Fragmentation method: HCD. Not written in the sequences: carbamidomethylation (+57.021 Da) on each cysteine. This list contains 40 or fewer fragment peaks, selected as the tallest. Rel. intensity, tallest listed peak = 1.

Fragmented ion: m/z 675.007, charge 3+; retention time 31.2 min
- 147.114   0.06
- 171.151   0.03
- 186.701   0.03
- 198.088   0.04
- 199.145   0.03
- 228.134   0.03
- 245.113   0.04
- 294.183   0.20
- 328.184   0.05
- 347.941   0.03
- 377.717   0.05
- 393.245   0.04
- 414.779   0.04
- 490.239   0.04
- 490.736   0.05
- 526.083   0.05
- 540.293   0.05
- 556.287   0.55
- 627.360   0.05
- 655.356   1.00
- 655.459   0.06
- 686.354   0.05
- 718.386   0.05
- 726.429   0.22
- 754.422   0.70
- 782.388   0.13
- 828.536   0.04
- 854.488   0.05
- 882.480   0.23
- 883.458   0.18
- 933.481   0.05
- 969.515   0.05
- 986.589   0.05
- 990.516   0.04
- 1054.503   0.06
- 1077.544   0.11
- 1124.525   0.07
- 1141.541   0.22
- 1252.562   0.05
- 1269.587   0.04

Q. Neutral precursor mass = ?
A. 2021.999 Da, which is the difference m/z − 1.00728 multiplied by 3.

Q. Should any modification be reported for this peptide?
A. Yes. Modification entry: oxidation on M15.

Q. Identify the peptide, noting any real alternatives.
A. RVNGEVVQSGNTNQM[Oxidation]VFK
Assignment confidence: 99%

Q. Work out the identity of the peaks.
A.
147.114,y1
294.183,y2
393.245,y3
540.293,y4
782.388,y6
1054.503,y9
1141.541,y10
1269.587,y11
556.287,b5
655.356,b6
328.184,b6^2
754.422,b7
377.717,b7^2
882.480,b8
969.515,b9
933.481,y8-CH4SO
490.239,y8-H2O^2
490.736,y8-NH3^2
1077.544,y10-CH4SO
1124.525,y10-NH3
1252.562,y11-NH3
627.360,a6
726.429,a7
854.488,a8
171.151,int(VV-CO)
199.145,int(VV)
228.134,int(VQ)

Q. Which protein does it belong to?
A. Oxaloacetate tautomerase FAHD2A, mitochondrial (FAHD2A, Q96GK7), residues 238 to 255.

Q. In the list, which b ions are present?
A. b5, b6, b7, b8 and b9.

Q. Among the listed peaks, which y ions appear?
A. y1, y2, y3, y4, y6, y9, y10 and y11.